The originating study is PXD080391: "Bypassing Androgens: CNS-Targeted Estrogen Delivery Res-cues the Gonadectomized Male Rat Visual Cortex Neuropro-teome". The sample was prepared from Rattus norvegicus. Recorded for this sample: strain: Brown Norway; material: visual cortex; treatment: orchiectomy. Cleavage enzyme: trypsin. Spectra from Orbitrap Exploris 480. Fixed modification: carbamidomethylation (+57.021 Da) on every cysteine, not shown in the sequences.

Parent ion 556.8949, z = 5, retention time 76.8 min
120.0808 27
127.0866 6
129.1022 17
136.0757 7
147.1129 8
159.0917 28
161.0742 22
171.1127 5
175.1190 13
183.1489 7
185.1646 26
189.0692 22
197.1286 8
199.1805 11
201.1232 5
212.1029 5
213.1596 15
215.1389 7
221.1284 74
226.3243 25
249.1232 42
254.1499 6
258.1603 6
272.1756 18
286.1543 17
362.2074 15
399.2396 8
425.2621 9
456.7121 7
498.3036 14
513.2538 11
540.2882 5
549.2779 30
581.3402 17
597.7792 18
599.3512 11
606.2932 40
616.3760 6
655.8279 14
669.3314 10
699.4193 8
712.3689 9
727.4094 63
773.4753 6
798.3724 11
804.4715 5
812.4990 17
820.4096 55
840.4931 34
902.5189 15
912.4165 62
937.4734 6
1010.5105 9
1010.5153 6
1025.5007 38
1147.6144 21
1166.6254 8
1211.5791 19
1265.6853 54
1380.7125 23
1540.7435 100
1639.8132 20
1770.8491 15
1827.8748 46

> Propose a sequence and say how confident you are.
ERVLTQLLGMVCDVRPQVHPNYR
Chance of being right: 0.99

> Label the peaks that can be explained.
Imm-Y (136.08), int. GM-CO (161.07), int. LG (171.11), y1 (175.12), int. VL-CO (185.16), int. GM (189.07), int. LT-H2O (197.13), int. PN (212.10), int. VL (213.16), int. LT (215.14), b2 (286.15), b4 (498.30), y4 (549.28), b5-H2O (581.34), b5 (599.35), a6 (699.42), b6 (727.41), a7 (812.50), y13++ (820.41), b7 (840.49), y8 (1010.52), y9 (1166.63), y10 (1265.69), y11 (1380.71), y12 (1540.74), y13 (1639.81), y14 (1770.85), y15 (1827.87)

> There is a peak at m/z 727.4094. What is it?
What appears at m/z 727.4094 is b6, namely the first 6 residues (ERVLTQ), charge 1+.

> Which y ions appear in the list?
y1, y4, y8, y9, y10, y11, y12, y13, y14 and y15.

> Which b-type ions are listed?
b2, b4, b5, b6 and b7.

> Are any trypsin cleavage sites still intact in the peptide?
The count is 1, after R2.